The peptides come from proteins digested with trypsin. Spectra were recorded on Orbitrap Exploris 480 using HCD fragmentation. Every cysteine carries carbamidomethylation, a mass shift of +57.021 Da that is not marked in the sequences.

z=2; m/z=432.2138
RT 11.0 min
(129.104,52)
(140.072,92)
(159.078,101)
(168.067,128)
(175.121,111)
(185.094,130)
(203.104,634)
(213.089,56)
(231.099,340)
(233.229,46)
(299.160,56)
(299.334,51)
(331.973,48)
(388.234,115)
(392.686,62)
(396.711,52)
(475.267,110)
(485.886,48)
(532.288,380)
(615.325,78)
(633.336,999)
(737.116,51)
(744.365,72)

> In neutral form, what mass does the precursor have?
Subtract 1.00728 from the m/z and multiply the result by 2: 862.413 Da.

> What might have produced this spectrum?
TETGSGGVR - firm

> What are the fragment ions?
y7 = 633.336 | a2 = 203.104 | y6 = 532.288 | b2 = 231.099 | y4 = 388.234 | y1 = 175.121 | y5 = 475.267 | int(TG) = 159.078 | y7-H2O = 615.325 | y8-H2O = 744.365 | b2-H2O = 213.089

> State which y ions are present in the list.
y1, y4, y5, y6 and y7.

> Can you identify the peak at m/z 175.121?
At m/z 175.121: y1, corresponding to the last residue (R), charge 1+.